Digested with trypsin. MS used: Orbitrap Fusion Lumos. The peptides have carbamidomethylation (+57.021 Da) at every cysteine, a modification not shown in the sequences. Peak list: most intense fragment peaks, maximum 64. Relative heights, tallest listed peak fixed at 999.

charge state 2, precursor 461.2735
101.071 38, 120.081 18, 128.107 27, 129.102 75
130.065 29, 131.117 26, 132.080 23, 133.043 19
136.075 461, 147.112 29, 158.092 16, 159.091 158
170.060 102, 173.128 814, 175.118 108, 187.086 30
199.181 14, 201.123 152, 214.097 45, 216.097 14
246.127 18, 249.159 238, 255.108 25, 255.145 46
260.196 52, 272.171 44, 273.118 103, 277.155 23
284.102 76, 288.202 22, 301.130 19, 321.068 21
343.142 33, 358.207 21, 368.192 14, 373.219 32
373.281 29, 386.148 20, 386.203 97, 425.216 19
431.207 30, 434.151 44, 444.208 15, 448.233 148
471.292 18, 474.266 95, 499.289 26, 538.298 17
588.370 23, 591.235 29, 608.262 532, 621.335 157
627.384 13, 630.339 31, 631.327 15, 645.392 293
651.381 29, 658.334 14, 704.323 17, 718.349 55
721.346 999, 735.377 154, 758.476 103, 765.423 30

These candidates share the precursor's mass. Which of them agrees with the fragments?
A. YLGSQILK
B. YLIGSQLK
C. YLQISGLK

A, which is YLGSQILK. Matching b and y ions: 7 for A, 5 for B and 5 for C.

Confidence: 90%
Other contenders: YLGSQLLK [10%]
Peak assignments, taking the likeliest candidate: 101.071 -> imm. Q, 129.102 -> y1-H2O, 136.075 -> imm. Y, 147.112 -> y1, 249.159 -> a2, 255.108 -> GSQ-H2O internal, 260.196 -> y2, 273.118 -> GSQ internal, 277.155 -> b2, 373.281 -> y3, 386.203 -> LGSQ internal, 588.370 -> y5, 627.384 -> y6-H2O, 645.392 -> y6, 758.476 -> y7